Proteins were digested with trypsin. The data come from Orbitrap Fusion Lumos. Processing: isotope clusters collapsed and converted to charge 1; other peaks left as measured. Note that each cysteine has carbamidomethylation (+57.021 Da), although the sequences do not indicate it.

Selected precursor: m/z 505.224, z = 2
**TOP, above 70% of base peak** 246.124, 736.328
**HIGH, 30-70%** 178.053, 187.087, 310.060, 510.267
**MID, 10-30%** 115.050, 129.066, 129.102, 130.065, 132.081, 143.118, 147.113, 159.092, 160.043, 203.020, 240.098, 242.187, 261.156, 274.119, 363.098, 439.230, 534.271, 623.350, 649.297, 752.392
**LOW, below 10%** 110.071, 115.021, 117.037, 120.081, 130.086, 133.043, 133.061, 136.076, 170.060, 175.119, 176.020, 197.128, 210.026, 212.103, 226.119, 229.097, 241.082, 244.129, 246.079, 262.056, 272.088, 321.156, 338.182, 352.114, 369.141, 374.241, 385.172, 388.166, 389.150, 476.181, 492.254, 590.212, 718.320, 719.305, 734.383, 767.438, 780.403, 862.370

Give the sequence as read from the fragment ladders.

In neutral form, the 2+ precursor at m/z 505.224 has a mass of 1008.433 Da.

Start at 19.018 (water plus a proton) and follow the y series from the C-terminus:
y1 147.113: +128.095 = K
y2 261.156: +114.043 = N
y3 374.241: +113.085 = L/I
y4 534.271: +160.030 = C(+57.02)
y5 649.297: +115.026 = D
y6 736.328: +87.031 = S
Remaining mass between the last y ion and MH+: 273.11 = perhaps C(+57.02) + L/I, or S + W (order unknown)

We read the b series from the N-terminus, starting from a proton (1.007):
b2 274.119: +273.112 = perhaps C(+57.02) + L/I, or S + W (order unknown)
b4 476.181: +202.062 = perhaps A + M, or D + S (order unknown)

What the steps support is {273.112}SDCLNK; they leave the rest open. L stands for leucine or isoleucine, which have the same mass.

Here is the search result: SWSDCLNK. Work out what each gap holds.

The gap of 273.112 is SW, calculated 273.111.
The peptide's calculated mass is 1008.433 Da.

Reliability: confident
Fragment ions:
- y1, 147.113
- y2, 261.156
- y3, 374.241
- y4, 534.271
- y5, 649.297
- y6, 736.328
- b2, 274.119
- b4, 476.181
- y1-H2O, 129.102
- y1-NH3, 130.086
- y2-NH3, 244.129
- y6-H2O, 718.320
- y6-NH3, 719.305
- a2, 246.124
- int. SDC, 363.098
- int. CLN, 388.166
- int. DCL, 389.150
- immonium C(cam), 133.043
- immonium W, 159.092